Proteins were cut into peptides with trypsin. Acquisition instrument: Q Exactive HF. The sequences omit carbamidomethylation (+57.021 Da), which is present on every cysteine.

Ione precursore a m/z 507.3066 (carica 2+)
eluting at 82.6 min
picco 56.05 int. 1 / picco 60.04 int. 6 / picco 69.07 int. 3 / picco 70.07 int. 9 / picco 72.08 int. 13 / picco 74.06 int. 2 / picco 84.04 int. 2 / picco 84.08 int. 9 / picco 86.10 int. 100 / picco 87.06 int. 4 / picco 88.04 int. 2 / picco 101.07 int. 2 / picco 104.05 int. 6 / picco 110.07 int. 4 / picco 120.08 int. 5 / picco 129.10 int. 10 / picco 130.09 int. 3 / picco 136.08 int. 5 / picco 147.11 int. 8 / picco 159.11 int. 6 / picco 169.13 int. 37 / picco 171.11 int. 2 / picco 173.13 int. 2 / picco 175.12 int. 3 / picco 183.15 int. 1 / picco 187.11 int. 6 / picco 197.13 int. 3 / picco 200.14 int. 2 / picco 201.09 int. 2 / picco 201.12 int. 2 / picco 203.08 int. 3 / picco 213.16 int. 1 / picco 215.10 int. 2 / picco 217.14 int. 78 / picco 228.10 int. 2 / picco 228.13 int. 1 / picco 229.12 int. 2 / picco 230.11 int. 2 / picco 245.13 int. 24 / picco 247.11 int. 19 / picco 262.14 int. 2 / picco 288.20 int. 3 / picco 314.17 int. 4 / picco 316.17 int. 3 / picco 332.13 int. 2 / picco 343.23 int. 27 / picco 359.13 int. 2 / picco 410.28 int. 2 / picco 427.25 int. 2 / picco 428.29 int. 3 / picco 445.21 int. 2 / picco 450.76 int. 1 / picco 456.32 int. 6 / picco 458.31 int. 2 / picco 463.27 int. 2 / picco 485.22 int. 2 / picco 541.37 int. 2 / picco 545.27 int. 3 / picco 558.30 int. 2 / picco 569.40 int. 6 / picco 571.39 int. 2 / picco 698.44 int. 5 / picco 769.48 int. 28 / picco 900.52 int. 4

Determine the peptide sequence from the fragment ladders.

With a charge of 2+, the precursor at m/z 507.3066 amounts to 1012.599 Da as a neutral molecule.

The y ions, taken from the C-terminus, build up from water plus a proton (19.018):
y1 147.11: +128.09 = K
y3 343.23: +196.12 = possibly P + V
y4 456.32: +113.09 = L/I
y5 569.40: +113.08 = L/I
y6 698.44: +129.04 = E
y7 769.48: +71.04 = A
y8 900.52: +131.04 = M
From the last y ion up to MH+: 113.09 = L/I

Stepping through the b ions from the N-terminus, beginning from a proton (1.007):
b2 245.13: +244.12 = possibly F + P, or L/I + M
b3 316.17: +71.04 = A
b4 445.21: +129.04 = E
b5 558.30: +113.09 = L/I

Result: LMAELL[gap 196.12]K, incomplete where a mass is shown. L is written for L/I.

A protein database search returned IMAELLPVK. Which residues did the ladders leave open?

PV accounts for the 196.12 gap (calc. 196.121).
The whole peptide comes to 1012.599 Da, against 1012.599 measured.

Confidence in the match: firm, 99%
Fragment ions: y1 147.11, y3 343.23, y4 456.32, y5 569.40, y6 698.44, y7 769.48, y8 900.52, y8^2 450.76, b2 245.13, b3 316.17, b4 445.21, b5 558.30, y1-H2O 129.10, y1-NH3 130.09, a2 217.14, int(PV-CO) 169.13, int(PV) 197.13, int(AE) 201.09, int(MA) 203.08, int(AEL) 314.17, int(MAE) 332.13, int(AELL) 427.25, immonium P 70.07, immonium V 72.08, immonium E-H2O 84.04, immonium K-NH3 84.08, immonium L/I 86.10, immonium M 104.05